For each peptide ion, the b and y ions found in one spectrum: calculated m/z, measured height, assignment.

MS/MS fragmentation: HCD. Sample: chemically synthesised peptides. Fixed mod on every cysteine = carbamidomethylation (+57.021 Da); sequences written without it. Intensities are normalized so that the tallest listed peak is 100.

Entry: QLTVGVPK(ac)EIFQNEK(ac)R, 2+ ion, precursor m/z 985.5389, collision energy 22
175.119 2 y1
242.150 5 b2
345.224 2 y2
442.266 5 b4
499.287 5 b5
588.310 5 y4
598.356 22 b6
686.865 26 y10++
716.369 4 y5
736.399 3 y11++
764.910 4 y12++
814.444 4 y13++
863.437 7 y6
864.968 10 y14++
976.521 52 y7
994.557 2 b9
1105.564 3 y8
1107.641 2 b10
1275.669 1 y9
1372.722 100 y10
1471.790 3 y11
1528.812 15 y12
1627.880 3 y13
1728.928 2 y14

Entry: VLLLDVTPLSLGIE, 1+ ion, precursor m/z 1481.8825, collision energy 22
326.244 1 b3
439.328 1 b4
518.282 2 y5
554.355 5 b5
653.423 11 b6
728.419 100 y7
754.471 32 b7
829.467 26 y8
851.524 5 b8
928.535 3 y9
964.608 18 b9
1043.562 3 y10
1051.640 15 b10
1156.646 2 y11
1164.724 16 b11
1221.745 14 b12
1269.730 2 y12
1334.829 17 b13

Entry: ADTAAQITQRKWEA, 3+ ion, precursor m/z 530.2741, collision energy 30
187.071 7 b2
288.119 11 b3
359.156 11 b4
405.177 14 y3
459.743 11 y7++
516.285 21 y8++
533.272 4 y4
580.315 46 y9++
615.833 100 y10++
671.336 7 b7
689.373 11 y5
750.384 21 b13++
759.389 93 y13++
817.432 11 y6
918.479 39 y7
1031.563 21 y8
1159.622 11 y9

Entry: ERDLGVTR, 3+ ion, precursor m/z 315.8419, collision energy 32
175.119 56 y1
188.121 1 y3++
201.093 3 b3++
276.167 100 y2
286.151 13 b2
375.235 26 y3
401.178 67 b3
432.257 45 y4
514.262 6 b4
571.283 28 b5

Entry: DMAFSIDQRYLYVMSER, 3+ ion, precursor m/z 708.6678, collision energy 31
175.119 11 y1
247.075 53 b2
318.112 31 b3
391.194 3 y3
522.234 11 y4
621.302 12 y5
672.840 73 y10++
730.354 16 y11++
784.366 14 y6
786.896 19 y12++
830.412 88 y13++
897.450 3 y7
903.946 90 y14++
939.464 100 y15++
1060.513 8 y8

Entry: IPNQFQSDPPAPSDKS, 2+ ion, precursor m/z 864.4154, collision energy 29
211.144 4 b2
234.145 6 y2
325.187 3 b3
349.172 3 y3
436.204 3 y4
453.246 9 b4
533.257 43 y5
600.314 5 b5
604.294 4 y6
701.346 6 y7
702.326 2 y13++
728.373 5 b6
798.399 100 y8
807.873 20 y15++
815.405 2 b7
913.426 7 y9
930.432 40 b8
1000.458 4 y10
1128.517 3 y11
1195.574 8 b11
1275.585 5 y12
1403.644 2 y13
1517.687 3 y14

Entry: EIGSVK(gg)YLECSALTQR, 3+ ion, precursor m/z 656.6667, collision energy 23
175.119 10 y1
243.134 19 b2
303.178 5 y2
338.193 4 y6++
387.187 7 b4
404.225 32 y3
418.208 19 y7++
482.729 14 y8++
486.256 11 b5
517.309 36 y4
539.271 5 y9++
588.346 25 y5
620.803 18 y10++
647.311 21 b10++
675.378 52 y6
741.872 62 y11++
782.887 6 b13++
791.406 29 y12++
834.922 9 y13++
835.409 55 y7
863.433 100 y14++
891.457 14 b7
919.975 6 y15++
964.452 29 y8
1077.536 8 y9
1240.599 7 y10

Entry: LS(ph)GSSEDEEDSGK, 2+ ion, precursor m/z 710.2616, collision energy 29
147.113 21 y1
204.134 30 y2
281.090 17 b2
291.166 50 y3
406.193 43 y4
535.236 33 y5
664.278 55 y6
779.305 100 y7
908.348 73 y8
995.380 81 y9
1082.412 29 y10
1139.433 65 y11
1306.432 19 y12

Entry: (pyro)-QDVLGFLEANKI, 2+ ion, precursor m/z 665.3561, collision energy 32
132.102 7 y1
260.197 22 y2
326.135 26 b3
374.240 17 y3
439.219 51 b4
445.277 26 y4
496.240 100 b5
574.320 35 y5
643.309 24 b6
687.404 49 y6
756.393 5 b7
834.472 21 y7
891.493 75 y8
1004.578 8 y9

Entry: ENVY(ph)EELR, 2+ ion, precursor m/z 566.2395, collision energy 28
175.119 17 y1
244.093 19 b2
288.203 20 y2
343.161 2 b3
417.246 18 y3
444.697 49 y6++
501.718 2 y7++
546.288 50 y4
789.318 100 y5
888.386 36 y6
1002.429 3 y7

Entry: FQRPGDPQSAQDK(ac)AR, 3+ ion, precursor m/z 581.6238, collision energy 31
175.119 7 y1
246.156 7 y2
276.134 7 b2
330.177 4 y5++
351.172 13 b6++
365.696 3 y6++
399.698 6 b7++
416.262 18 y3
432.235 17 b3
463.728 14 b8++
507.244 12 b9++
521.767 16 y9++
531.289 34 y4
542.762 4 b10++
586.310 2 b5
656.318 4 y12++
659.347 51 y5
701.337 100 b6
730.384 37 y6
734.369 11 y13++
798.389 11 b7
817.416 74 y7
926.448 10 b8
945.475 5 y8
1013.480 3 b9
1042.528 5 y9
1084.517 3 b10

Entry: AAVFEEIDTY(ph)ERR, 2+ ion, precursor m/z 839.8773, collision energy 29
175.119 27 y1
242.150 49 b3
331.220 10 y2
389.218 17 b4
516.729 6 y7++
518.261 12 b5
581.250 8 y8++
645.772 11 y9++
647.304 34 b6
703.292 8 y4
719.306 90 y10++
768.840 54 y11++
804.340 100 y5
875.415 10 b8
919.367 59 y6
1032.451 45 y7
1161.494 36 y8
1290.536 21 y9
1437.605 18 y10

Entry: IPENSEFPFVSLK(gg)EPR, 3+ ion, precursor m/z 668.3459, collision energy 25
175.119 2 y1
211.144 2 b2
272.172 31 y2
322.180 7 y4++
340.187 2 b3
378.722 11 y5++
401.214 19 y3
422.238 27 y6++
454.230 1 b4
471.772 15 y7++
541.262 1 b5
593.833 20 y9++
643.352 58 y4
667.367 4 y10++
670.304 11 b6
756.436 23 y5
775.404 2 y12++
801.912 3 b13++
817.373 60 b7
832.426 3 y13++
843.468 100 y6
866.433 3 b14++
896.947 3 y14++
942.537 27 y7
945.473 7 y15++
1061.494 43 b9
1089.605 7 y8
1160.562 11 b10
1186.658 6 y9
1247.594 4 b11
1360.678 2 b12

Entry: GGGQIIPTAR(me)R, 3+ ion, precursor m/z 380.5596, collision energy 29
115.050 18 b2
172.072 6 b3
175.119 10 y1
300.130 5 b4
307.690 100 y5++
364.232 59 y6++
420.774 55 y7++
484.804 10 y8++
513.314 18 y9++
517.320 3 y4
541.825 2 y10++
614.373 22 y5